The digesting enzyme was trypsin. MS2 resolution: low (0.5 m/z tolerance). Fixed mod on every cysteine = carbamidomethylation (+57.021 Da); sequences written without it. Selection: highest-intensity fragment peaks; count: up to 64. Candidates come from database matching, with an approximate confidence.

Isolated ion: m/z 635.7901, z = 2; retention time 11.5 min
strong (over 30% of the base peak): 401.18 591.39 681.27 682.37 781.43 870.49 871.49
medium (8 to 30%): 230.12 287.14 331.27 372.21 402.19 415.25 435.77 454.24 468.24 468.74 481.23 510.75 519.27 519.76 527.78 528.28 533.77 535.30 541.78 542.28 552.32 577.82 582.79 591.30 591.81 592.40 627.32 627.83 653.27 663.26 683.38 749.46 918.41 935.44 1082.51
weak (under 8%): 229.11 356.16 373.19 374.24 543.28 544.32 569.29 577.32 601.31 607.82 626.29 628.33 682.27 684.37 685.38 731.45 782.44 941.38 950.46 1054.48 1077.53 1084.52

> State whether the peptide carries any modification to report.
No, nothing to report.

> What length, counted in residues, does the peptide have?
Length: 12 residues.

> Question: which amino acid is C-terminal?
A, that is, alanine.

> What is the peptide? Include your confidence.
1. NDGNPQTHAFVA (0.99)

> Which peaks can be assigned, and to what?
  230.12 b2
  287.14 b3
  401.18 b4
  402.19 b4 iso1
  435.77 y8++
  481.23 b5-NH3
  544.32 y5
  591.39 b11++
  626.29 b6
  870.49 y8
  871.49 y8 iso1
  918.41 b9-NH3
  935.44 b9
  1054.48 a10
  1082.51 b10

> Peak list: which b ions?
b2, b3, b4, b6, b9, b10 and b11.

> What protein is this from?
Aconitate hydratase, mitochondrial (ACO1, P19414), residues 477 to 488.